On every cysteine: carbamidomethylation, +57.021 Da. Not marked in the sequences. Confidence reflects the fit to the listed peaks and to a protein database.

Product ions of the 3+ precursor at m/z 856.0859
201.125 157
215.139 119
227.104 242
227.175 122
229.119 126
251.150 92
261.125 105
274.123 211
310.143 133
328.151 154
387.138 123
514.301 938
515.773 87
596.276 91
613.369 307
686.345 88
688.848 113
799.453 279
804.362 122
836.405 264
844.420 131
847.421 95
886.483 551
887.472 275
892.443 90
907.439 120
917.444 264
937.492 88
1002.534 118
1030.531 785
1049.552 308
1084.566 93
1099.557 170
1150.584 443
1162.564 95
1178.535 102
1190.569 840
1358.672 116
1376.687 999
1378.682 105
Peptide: GQYRPSDLLCPETYSWVPIER
Posterior probability: 0.99
PTMs: only the fixed ones
Elemental formula: C115H172N30O35S
Calculated mass: 2565.2322 Da
Share of listed intensity explained: 78%
Bonds covered: 10 of 20
Species: Danio rerio
Precursor neutral mass: 2565.236 Da
Residues whose order the peaks leave open: G1-D7, P11-E12, P18-R21
Assignments:
201.125 157 int DL-CO
215.139 119 ?
227.104 242 int PE
227.175 122 int LL
229.119 126 int DL
251.150 92 ?
261.125 105 ?
274.123 211 int LC
310.143 133 int PET-H2O
328.151 154 int PET
387.138 123 ?
514.301 938 y_4
515.773 87 b_9++
596.276 91 ?
613.369 307 y_5
686.345 88 ?
688.848 113 y_11++
799.453 279 y_6
804.362 122 b_7
836.405 264 ?
844.420 131 ?
847.421 95 ?
886.483 551 y_7
887.472 275 ?
892.443 90 ?
907.439 120 ?
917.444 264 b_8
937.492 88 ?
1002.534 118 a_9
1030.531 785 b_9
1049.552 308 y_8
1084.566 93 ?
1099.557 170 ?
1150.584 443 y_9
1162.564 95 a_10
1178.535 102 ?
1190.569 840 b_10
1358.672 116 y_11-H2O
1376.687 999 y_11
1378.682 105 ?

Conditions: The biological source of the sample is Danio rerio. The sample: material: regenerating mandible tissue. Enzyme used for proteolysis: trypsin. Instrument = Q Exactive HF. Peaks come from MaxQuant's processed lists, in which most multiply charged fragments are given as 1+.